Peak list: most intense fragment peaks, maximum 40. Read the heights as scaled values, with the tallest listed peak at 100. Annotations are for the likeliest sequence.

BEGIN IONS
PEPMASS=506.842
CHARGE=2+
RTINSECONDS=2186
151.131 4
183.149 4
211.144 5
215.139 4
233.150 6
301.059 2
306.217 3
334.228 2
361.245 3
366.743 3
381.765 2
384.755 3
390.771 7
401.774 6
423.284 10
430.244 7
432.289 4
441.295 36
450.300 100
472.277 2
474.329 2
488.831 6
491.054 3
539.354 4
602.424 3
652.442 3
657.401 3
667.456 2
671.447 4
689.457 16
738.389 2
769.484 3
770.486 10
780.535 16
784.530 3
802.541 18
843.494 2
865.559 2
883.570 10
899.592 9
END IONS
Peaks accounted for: 233.150: y2 +TL, 361.245: y3 +K, 474.329: y4 +I, 602.424: y5 +K, 689.457: y6 +S, 802.541: y7 +L, 401.774: y7++, 899.592: y8 +P, 450.300: y8++, 211.144: b2 +IP, 539.354: b5 +LSK, 652.442: b6 +I, 780.535: b7 +K, 390.771: b7++, 441.295: b8++ +T, 215.139: y2-H2O, 671.447: y6-H2O, 784.530: y7-H2O, 306.217: b3-H2O, 381.765: b7-H2O++, 432.289: b8-H2O++, 183.149: a2
Best match: IPLSKIKTL, probability 0.99
Mods: none
Theoretical neutral mass: 1011.6692 Da
Bond coverage: 8 of 8
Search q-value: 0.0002
Source protein: X-ray repair cross-complementing protein 5 (XRCC5, P13010)
Observed mass: 1011.669 Da

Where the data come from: Origin (species): Homo sapiens. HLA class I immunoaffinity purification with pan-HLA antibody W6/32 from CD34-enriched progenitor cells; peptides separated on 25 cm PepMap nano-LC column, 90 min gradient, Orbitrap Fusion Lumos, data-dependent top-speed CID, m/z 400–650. Conditions of this sample: material: CD34-enriched hematopoietic progenitor cells from mobilized blood; clinical group: benign (no hematological malignancy); extract: HLA class I peptides (W6/32 immunoaffinity); method: nano-LC-MS/MS, Orbitrap Fusion Lumos, CID, positive. There was no protease digestion in this experiment. The spectra were recorded with CID fragmentation.